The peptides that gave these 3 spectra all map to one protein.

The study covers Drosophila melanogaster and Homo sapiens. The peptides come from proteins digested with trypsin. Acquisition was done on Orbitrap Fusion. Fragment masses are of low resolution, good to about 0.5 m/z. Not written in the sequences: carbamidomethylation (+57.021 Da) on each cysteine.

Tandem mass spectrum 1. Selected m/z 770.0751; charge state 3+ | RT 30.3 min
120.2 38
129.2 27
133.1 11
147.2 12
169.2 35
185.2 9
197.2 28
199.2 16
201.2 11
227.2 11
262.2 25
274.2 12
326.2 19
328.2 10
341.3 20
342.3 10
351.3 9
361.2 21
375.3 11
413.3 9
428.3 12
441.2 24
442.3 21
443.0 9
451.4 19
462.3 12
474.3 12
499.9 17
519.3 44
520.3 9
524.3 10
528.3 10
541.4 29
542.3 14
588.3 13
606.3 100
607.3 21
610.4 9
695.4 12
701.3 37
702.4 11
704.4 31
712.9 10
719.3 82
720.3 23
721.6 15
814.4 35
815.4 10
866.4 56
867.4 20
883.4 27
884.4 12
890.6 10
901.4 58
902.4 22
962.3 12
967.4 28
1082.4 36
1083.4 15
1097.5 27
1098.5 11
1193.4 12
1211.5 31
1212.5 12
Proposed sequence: KVISLCISPVEDTFLSGSLDK
Probability correct: 99%
Annotation: 120.2 (immonium F); 147.2 (y1+); 341.3 (b3+); 351.3 (b6++); 375.3 (y3+); 428.3 (b4+); 451.4 (b8++); 462.3 (y4+); 499.9 (b9++); 519.3 (y5+); 520.3 (y5+ isotope); 524.3 (b5-NH3+); 541.4 (b5+); 606.3 (y6+); 607.3 (y6+ isotope); 695.4 (y13-H2O++); 701.3 (b6+); 702.4 (b6+ isotope); 704.4 (y13++); 712.9 (b13-H2O++); 719.3 (y7+); 720.3 (y7+ isotope); 814.4 (b7+); 815.4 (b7+ isotope); 866.4 (y8+); 867.4 (y8+ isotope); 883.4 (b8-H2O+); 901.4 (b8+); 902.4 (b8+ isotope); 967.4 (y9+); 1082.4 (y10+); 1083.4 (y10+ isotope); 1097.5 (b10+); 1098.5 (b10+ isotope); 1211.5 (y11+); 1212.5 (y11+ isotope)

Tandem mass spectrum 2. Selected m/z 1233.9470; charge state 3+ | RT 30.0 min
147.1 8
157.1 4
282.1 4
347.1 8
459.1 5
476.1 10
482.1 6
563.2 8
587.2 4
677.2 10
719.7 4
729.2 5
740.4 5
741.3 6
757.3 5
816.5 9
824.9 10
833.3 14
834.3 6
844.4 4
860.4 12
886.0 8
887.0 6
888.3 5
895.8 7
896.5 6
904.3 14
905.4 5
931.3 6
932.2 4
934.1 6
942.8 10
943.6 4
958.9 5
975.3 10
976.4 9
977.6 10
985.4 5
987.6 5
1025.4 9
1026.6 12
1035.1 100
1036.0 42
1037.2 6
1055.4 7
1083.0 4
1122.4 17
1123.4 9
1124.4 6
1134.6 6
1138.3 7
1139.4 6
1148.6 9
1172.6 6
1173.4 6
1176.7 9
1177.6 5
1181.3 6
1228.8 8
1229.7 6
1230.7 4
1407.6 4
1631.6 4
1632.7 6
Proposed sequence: SPNCQGLMHLSGRPIAAYDPEGLIFAAGVNSESIK
Probability correct: 99%
Annotation: 147.1 (y1+); 157.1 (a2+); 347.1 (y3+); 476.1 (y4+); 563.2 (y5+); 587.2 (b5+); 677.2 (y6+); 719.7 (b13++); 729.2 (a7+); 757.3 (b7+); 816.5 (y16++ or b23-H2O+++); 824.9 (b15++); 833.3 (y8+); 834.3 (y8+ isotope); 860.4 (b16++ or b24+++); 888.3 (b8+); 895.8 (b17++); 904.3 (y9+); 905.4 (y9+ isotope); 975.3 (y10+); 977.6 (b18++); 1025.4 (b9+); 1026.6 (y20++); 1035.1 (b19++); 1083.0 (y21++); 1122.4 (y11+); 1123.4 (y11+ isotope); 1138.3 (b10+); 1139.4 (b10+ isotope); 1176.7 (b22++)

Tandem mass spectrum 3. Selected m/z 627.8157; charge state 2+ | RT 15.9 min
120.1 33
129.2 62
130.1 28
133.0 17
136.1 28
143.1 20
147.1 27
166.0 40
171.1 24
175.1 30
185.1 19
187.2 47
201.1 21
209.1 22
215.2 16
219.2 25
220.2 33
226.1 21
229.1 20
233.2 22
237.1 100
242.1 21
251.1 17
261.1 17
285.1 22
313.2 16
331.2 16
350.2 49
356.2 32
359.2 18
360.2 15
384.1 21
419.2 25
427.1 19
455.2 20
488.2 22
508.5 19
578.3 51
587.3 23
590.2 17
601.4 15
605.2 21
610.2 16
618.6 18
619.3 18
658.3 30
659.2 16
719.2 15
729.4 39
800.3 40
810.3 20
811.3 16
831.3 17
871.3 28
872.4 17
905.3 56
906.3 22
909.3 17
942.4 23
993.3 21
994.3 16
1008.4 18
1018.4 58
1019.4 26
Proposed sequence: VHIWNADTGNK
Probability correct: 99%
Annotation: 147.1 (y1+); 209.1 (a2+); 237.1 (b2+); 261.1 (y2+); 350.2 (b3+); 419.2 (y4+); 578.3 (y10++); 605.2 (y6+); 719.2 (y7+); 905.3 (y8+); 906.3 (y8+ isotope); 1018.4 (y9+); 1019.4 (y9+ isotope)

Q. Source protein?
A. WD repeat-containing protein 82 (Wdr82, Q9VLN1, Drosophila melanogaster).

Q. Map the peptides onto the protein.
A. KVISLCISPVEDTFLSGSLDK (111-131), SPNCQGLMHLSGRPIAAYDPEGLIFAAGVNSESIK (140-174), VHIWNADTGNK (265-275).

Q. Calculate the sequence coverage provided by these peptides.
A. Of 317 residues, they cover 67 (21%).